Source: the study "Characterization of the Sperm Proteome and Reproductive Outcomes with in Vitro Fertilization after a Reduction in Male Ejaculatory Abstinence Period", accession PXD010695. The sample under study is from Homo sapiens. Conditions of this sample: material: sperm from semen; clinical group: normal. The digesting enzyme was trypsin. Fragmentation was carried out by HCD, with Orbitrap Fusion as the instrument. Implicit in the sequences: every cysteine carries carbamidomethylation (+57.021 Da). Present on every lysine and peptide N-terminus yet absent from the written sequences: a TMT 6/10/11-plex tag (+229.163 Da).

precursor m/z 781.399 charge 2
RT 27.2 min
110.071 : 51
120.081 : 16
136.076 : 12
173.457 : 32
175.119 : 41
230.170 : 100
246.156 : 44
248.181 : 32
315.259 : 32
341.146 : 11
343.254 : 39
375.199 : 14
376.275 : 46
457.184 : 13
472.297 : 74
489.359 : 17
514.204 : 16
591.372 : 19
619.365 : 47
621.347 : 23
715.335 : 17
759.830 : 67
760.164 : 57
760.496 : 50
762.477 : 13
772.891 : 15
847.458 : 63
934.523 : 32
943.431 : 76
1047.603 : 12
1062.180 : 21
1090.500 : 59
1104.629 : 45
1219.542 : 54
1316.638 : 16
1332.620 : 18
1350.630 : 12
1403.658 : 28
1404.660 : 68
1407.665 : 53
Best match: IEFPMPNEEAR (confidence 99%)
Modified residues: only the fixed ones
Theoretical neutral mass: 1560.7809 Da
Intensity explained: 51%
Bonds covered: 7 of 10
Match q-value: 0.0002
From protein: 26S proteasome regulatory subunit 6A (PSMC3, P17980)
Protein positions: 352-362
Protein's organism: Homo sapiens
Observed mass: 1560.783 Da
Order not shown by the fragments: P4-M5, P6-E8
Fragment assignments:
110.071 : 51 <?>
120.081 : 16 <immonium F>
136.076 : 12 <?>
173.457 : 32 <?>
175.119 : 41 <y1>
230.170 : 100 <cleaved tag>
246.156 : 44 <y2>
248.181 : 32 <?>
315.259 : 32 <a1>
341.146 : 11 <int PNE>
343.254 : 39 <b1>
375.199 : 14 <y3>
376.275 : 46 <?>
457.184 : 13 <?>
472.297 : 74 <b2>
489.359 : 17 <?>
514.204 : 16 <?>
591.372 : 19 <a3>
619.365 : 47 <b3>
621.347 : 23 <?>
715.335 : 17 <y6>
759.830 : 67 <?>
760.164 : 57 <?>
760.496 : 50 <?>
762.477 : 13 <?>
772.891 : 15 <p-NH3++>
847.458 : 63 <b5>
934.523 : 32 <?>
943.431 : 76 <y8>
1047.603 : 12 <?>
1062.180 : 21 <?>
1090.500 : 59 <y9>
1104.629 : 45 <?>
1219.542 : 54 <y10>
1316.638 : 16 <b9>
1332.620 : 18 <?>
1350.630 : 12 <?>
1403.658 : 28 <?>
1404.660 : 68 <?>
1407.665 : 53 <?>